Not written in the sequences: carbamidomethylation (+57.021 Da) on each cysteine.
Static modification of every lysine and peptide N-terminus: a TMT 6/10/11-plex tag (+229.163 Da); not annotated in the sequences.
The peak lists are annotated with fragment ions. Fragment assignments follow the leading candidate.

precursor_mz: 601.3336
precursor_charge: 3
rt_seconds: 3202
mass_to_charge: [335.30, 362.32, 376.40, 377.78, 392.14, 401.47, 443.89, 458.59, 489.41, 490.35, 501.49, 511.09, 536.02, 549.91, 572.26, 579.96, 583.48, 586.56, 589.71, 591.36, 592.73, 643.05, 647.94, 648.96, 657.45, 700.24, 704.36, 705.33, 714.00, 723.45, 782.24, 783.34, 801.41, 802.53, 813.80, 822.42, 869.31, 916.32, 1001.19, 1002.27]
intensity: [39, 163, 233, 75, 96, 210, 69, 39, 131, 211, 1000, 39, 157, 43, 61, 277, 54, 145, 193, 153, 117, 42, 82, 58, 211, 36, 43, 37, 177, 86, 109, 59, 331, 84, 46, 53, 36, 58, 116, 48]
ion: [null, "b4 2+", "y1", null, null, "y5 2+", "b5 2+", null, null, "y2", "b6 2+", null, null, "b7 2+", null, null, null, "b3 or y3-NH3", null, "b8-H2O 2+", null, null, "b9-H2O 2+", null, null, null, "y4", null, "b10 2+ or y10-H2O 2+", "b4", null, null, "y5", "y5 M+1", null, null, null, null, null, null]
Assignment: QVEHYDPTINK
Reliability: 90%
Lower-ranked matches: NNNPISNSQDIK (5%)
More than one sequence is compatible with the scan.
Mods: only the fixed ones | Elemental formula: C75[13C]8H130N18[15N]2O24 | Theoretical neutral mass: 1800.9776 Da | Bond coverage: 6 of 10 | Observed mass: 1800.979 Da

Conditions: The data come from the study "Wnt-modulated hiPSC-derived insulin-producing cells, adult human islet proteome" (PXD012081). The analysed material came from Homo sapiens. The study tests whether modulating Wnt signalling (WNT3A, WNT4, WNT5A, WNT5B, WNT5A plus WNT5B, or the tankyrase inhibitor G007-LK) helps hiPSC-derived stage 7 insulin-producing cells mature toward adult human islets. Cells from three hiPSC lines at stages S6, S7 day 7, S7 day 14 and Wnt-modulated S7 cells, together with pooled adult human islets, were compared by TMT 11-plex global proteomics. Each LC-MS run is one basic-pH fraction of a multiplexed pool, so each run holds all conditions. Conditions of this sample: run type: fraction series; material: hiPSC-derived pancreatic endocrine cells and adult pancreatic islets (mixed in TMT pool); extract: basic pH reversed-phase peptide fraction. The proteins were cleaved with trypsin. Fragmentation: CID; instrument: Orbitrap Fusion. Expect fragment mass errors of up to 0.5 m/z.